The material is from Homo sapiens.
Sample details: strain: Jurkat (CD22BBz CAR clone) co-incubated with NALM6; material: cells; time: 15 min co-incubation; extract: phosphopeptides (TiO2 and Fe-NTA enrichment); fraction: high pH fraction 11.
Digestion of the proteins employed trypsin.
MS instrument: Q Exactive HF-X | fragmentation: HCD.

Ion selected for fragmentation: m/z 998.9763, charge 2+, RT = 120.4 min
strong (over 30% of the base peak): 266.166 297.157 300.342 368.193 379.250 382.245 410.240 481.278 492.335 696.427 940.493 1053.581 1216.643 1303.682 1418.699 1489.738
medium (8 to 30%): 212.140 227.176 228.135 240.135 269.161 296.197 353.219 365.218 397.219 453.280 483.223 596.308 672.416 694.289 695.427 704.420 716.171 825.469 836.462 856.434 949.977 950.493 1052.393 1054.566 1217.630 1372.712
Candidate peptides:
* LGGS[+79.9663]LADSYLDEGFLLDK[+4.0251]: 99%
Modified residues: phosphorylation on S4 and a SILAC label on K18
Formula: C86H130[2H]4N19O33P
Calculated mass: 1995.9380 Da
Error: +0.0 ppm
Bonds covered: 12 of 17
Protein: T-complex protein 1 subunit beta (CCT2, P78371)
Location: 205-222
Species: Homo sapiens
Observed mass: 1995.938 Da
Order not fixed by the main ion series: L1-G3, S4-L5, G13-F14, D17-K18
Identified fragments:
m/z 227.176: int. LL
m/z 228.135: b3
m/z 266.166: y2
m/z 297.157: b4-98
m/z 379.250: y3
m/z 410.240: b5-98
m/z 481.278: b6-98
m/z 492.335: y4
m/z 596.308: b7-98
m/z 694.289: b7
m/z 696.427: y6
m/z 825.469: y7
m/z 940.493: y8
m/z 1053.581: y9
m/z 1216.643: y10
m/z 1303.682: y11
m/z 1418.699: y12
m/z 1489.738: y13